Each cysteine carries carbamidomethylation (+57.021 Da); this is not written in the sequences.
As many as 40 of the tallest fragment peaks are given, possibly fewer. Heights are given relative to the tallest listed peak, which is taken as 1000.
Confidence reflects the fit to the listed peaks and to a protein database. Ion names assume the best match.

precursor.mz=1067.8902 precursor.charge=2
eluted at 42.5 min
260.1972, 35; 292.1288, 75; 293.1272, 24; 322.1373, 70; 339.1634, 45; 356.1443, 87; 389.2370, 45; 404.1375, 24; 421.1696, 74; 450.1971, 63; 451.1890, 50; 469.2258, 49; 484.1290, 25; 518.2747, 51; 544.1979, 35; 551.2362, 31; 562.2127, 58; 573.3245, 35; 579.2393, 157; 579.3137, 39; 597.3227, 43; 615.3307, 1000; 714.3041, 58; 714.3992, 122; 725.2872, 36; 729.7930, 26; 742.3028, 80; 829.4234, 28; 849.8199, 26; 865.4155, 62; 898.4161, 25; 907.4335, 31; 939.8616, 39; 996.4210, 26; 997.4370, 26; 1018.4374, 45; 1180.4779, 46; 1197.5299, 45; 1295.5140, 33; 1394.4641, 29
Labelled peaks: 260.1972 -> y2, 292.1288 -> YQ internal, 322.1373 -> b3, 356.1443 -> PEE internal, 389.2370 -> y3, 421.1696 -> YQE internal, 450.1971 -> b4, 469.2258 -> PEEL internal, 518.2747 -> y4, 562.2127 -> b5-NH3, 579.2393 -> b5, 597.3227 -> y5-H2O, 615.3307 -> y5, 714.3041 -> a6, 714.3992 -> y6, 742.3028 -> b6, 829.4234 -> y7, 939.8616 -> y15-H3PO4²⁺, 996.4210 -> y8, 1180.4779 -> y10-H3PO4
Call: SAYQEYDS(ph)DS(ph)DVPEELK (high, 99%)
Elemental formula: C84H125N19O42P2
Monoisotopic mass: 2133.7705 Da
Protein match: Syndetin (VPS50, Q96JG6)
Precursor neutral mass: 2133.766 Da
Residues whose order the peaks leave open: S1-Y3, D7-D9, L16-K17

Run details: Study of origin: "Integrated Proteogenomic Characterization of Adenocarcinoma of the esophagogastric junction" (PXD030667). Biological source: Homo sapiens. Proteogenomic study of adenocarcinoma of the esophagogastric junction (AEG), profiling the proteome and phosphoproteome of tumor tissues and paired normal adjacent tissues from 103 untreated patients. Tumor versus normal differences and proteomic subtypes of tumors were examined. Protein digestion was performed with trypsin. These spectra were measured on autoflex.